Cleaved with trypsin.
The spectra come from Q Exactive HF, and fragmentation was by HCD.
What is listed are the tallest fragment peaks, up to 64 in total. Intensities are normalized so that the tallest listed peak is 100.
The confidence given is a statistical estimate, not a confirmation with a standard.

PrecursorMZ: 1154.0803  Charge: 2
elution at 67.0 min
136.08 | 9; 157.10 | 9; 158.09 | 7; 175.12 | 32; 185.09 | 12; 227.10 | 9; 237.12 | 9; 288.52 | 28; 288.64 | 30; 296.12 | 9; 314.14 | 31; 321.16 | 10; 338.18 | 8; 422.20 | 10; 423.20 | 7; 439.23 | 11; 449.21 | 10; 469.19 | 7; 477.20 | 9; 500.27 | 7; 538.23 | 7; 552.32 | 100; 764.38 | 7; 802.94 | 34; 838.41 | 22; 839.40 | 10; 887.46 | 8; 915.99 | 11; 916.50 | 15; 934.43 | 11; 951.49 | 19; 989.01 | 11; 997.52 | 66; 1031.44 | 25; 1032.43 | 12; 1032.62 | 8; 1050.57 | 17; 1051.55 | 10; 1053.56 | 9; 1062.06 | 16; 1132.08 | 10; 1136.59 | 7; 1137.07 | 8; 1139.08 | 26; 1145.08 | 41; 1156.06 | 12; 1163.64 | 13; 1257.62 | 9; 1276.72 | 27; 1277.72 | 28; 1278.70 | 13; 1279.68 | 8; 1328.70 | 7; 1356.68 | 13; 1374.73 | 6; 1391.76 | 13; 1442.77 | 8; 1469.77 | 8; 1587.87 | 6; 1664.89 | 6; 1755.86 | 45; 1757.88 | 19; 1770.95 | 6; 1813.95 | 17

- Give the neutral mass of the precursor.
  The calculation (m/z − 1.00728) × 2 returns 2306.146 Da.

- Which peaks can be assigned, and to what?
  m/z 175.12: y1 +R
m/z 338.18: y2 +Y
m/z 439.23: y3 +T
m/z 552.32: y4 +I
m/z 838.41: y7 +GND
m/z 951.49: y8 +I
m/z 1050.57: y9 +V
m/z 1163.64: y10 +I
m/z 1276.72: y11 +I
m/z 1391.76: y12 +D
m/z 802.94: y14 2+ +GR
m/z 915.99: y16 2+ +PE
m/z 997.52: y17 2+ +Y
m/z 1062.06: y18 2+ +E
m/z 185.09: b2 +SP
m/z 314.14: b3 +E
m/z 477.20: b4 +Y
m/z 1031.44: b9
m/z 1257.62: b11 +II
m/z 1356.68: b12 +V
m/z 1469.77: b13 +I
m/z 1755.86: b16 +GND
m/z 158.09: y1-NH3
m/z 321.16: y2-NH3
m/z 422.20: y3-NH3
m/z 1374.73: y12-NH3
m/z 1587.87: y14-NH3
m/z 1813.95: y16-NH3
m/z 989.01: y17-NH3 2+
m/z 296.12: b3-H2O
m/z 157.10: a2
m/z 449.21: a4
m/z 1328.70: a12
m/z 1145.08: parent-H2O 2+
m/z 227.10: int. PE
m/z 136.08: immonium Y
m/z 1277.72: y11 isotope

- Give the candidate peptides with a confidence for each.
  SPEYPEGRDIIVIGNDITYR - 90%

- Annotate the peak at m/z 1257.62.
  The peak at m/z 1257.62 comes from b11, that is, the first 11 residues (SPEYPEGRDII), charge 1+.

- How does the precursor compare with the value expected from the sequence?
  Calc. m/z 1154.0844, error -3.6 ppm.

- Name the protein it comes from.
  Acetyl-CoA carboxylase 1 (ACACA, Q13085), residues 1668 to 1687.

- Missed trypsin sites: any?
  No cut occurred after R8, so the count is 1.